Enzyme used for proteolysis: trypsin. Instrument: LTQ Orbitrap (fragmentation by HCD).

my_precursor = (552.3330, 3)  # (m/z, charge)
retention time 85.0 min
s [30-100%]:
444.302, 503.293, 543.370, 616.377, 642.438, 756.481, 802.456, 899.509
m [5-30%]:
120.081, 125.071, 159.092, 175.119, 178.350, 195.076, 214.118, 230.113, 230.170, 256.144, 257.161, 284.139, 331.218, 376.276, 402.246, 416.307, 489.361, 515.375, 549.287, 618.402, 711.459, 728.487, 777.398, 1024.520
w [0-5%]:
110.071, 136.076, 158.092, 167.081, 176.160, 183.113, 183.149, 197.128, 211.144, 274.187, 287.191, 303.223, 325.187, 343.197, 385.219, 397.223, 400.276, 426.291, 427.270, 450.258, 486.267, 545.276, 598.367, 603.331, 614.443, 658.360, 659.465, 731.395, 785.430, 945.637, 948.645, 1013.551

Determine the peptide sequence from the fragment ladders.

At charge 3+, a precursor m/z of 552.3330 gives a neutral mass of 1653.977 Da.

y ions, from the C-terminus, starting at water plus a proton (19.018):
y1 175.119: +156.101 = R
y2 274.187: +99.068 = V
y3 402.246: +128.059 = Q
y4 503.293: +101.047 = T
y5 616.377: +113.084 = L/I
y6 802.456: +186.079 = W
y7 899.509: +97.053 = P
y8 1013.551: +114.042 = N
Subtract the last y ion from the whole peptide (MH+): 641.43 = an unassigned stretch

Reading from the N-terminal end, the b series starts at a proton (1.007):
b1 331.218: +330.211 = T with the terminal +229.16
b2 444.302: +113.084 = L/I
b3 543.370: +99.068 = V
b4 642.438: +99.068 = V
b5 756.481: +114.043 = N

Peptide match [+229.1629]-TLVVNPWLTQVR; calc. mass 1653.977 Da. The steps do not tell L from I, so the letters chosen there are not shown by the ladders.

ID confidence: 99%
Peak annotations:
m/z 158.092: y1-NH3+
m/z 159.092: imm(W)
m/z 175.119: y1+
m/z 214.118: internal VN
m/z 230.113: internal TQ
m/z 230.170: whole tag
m/z 256.144: internal PW-CO
m/z 257.161: y2-NH3+
m/z 274.187: y2+
m/z 284.139: internal PW
m/z 303.223: a1+
m/z 325.187: internal LTQ-H2O
m/z 331.218: b1+
m/z 343.197: internal LTQ
m/z 385.219: y3-NH3+
m/z 397.223: internal PWL
m/z 402.246: y3+
m/z 416.307: a2+
m/z 426.291: b2-H2O+
m/z 444.302: b2+
m/z 450.258: y7++
m/z 486.267: y4-NH3+
m/z 503.293: y4+
m/z 515.375: a3+
m/z 543.370: b3+
m/z 598.367: y5-H2O+
m/z 614.443: a4+
m/z 616.377: y5+
m/z 642.438: b4+
m/z 728.487: a5+
m/z 756.481: b5+
m/z 785.430: y6-NH3+
m/z 802.456: y6+
m/z 899.509: y7+
m/z 1013.551: y8+